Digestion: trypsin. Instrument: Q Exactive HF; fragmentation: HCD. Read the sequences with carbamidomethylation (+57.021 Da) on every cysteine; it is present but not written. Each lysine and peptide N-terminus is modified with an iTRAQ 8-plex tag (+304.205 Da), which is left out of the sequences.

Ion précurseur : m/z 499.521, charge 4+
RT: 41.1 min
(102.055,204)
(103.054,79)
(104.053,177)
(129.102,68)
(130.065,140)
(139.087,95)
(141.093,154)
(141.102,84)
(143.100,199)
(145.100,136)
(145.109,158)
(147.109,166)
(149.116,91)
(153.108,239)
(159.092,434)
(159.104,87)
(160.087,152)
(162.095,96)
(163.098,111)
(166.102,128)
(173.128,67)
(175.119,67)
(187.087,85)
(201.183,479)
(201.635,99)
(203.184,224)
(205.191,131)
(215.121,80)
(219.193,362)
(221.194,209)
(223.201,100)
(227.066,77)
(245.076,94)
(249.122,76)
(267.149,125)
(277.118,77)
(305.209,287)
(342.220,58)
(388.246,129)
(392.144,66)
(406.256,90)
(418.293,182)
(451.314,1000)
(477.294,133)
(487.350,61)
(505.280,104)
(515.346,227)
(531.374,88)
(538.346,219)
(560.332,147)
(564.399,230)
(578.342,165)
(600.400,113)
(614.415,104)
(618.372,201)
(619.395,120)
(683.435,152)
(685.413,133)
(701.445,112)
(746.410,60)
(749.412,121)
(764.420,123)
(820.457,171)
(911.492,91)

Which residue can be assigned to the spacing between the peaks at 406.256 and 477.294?
The observed gap, 71.038, agrees with the residue mass of alanine (A), 71.037.

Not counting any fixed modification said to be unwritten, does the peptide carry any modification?
No reportable modification.

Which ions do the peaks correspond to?
451.314: y1 | 159.092: imm(W) | 305.209: intact tag | 564.399: y2 | 102.055: imm(E) | 578.342: b3 | 560.332: b3-H2O | 477.294: b2 | 764.420: b4 | 911.492: b5 | 406.256: b1 | 392.144: internal-FED | 746.410: b4-H2O

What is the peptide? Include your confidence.
- TATWFFEDELK: 0.99

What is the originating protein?
Cytochrome B6 (MAE_22005, B3DF92), residues 51 to 61.

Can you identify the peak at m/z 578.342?
Assignment for m/z 578.342: b3, i.e. the first 3 residues (TAT), charge 1+.

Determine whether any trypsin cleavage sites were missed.
Count: 0.

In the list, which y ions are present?
y1 and y2.